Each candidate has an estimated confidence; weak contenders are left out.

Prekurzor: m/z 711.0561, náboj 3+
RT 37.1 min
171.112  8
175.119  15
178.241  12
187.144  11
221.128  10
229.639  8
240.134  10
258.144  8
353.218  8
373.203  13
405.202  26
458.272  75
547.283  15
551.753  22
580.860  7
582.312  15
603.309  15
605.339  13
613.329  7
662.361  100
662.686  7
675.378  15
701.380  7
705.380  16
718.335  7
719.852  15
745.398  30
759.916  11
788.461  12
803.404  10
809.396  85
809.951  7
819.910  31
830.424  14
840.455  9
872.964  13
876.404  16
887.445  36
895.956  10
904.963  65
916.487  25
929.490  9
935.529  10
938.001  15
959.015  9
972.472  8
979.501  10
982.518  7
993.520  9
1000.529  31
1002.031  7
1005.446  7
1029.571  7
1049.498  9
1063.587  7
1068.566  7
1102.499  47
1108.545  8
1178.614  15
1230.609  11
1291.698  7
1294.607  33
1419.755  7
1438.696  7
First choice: KQQEVVQIDQFLKETAAR
Estimated confidence: 99%
Modified residues: none
Elemental formula: C93H155N27O30
Mass error: +1.5 ppm
Explained intensity: 19%
Cleavages seen: 12 of 17
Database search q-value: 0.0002
Source protein: F-box only protein 41 (FBXO41, Q8TF61)
Position in protein: 300-317
Precursor neutral mass: 2130.146 Da
Order not shown by the fragments: Q3-V5, E14-A17
Annotated peaks: 175.119 is y1, 240.134 is b2-NH3, 547.283 is y5, 613.329 is b5, 675.378 is y6, 701.380 is y12-H2O++, 705.380 is precursor-NH3+++, 759.916 is y13++, 788.461 is y7, 840.455 is b7, 929.490 is y16-NH3++, 935.529 is y8, 938.001 is y16++, 993.520 is y17-NH3++, 1002.031 is y17++, 1063.587 is y9, 1068.566 is b9, 1178.614 is y10, 1291.698 is y11, 1419.755 is y12

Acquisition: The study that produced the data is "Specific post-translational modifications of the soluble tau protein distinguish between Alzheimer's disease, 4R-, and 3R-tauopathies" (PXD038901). organism=Homo sapiens. Conditions of this sample: material: post mortem brain cortex. The protease used was trypsin. Setup: Orbitrap Fusion Lumos, HCD.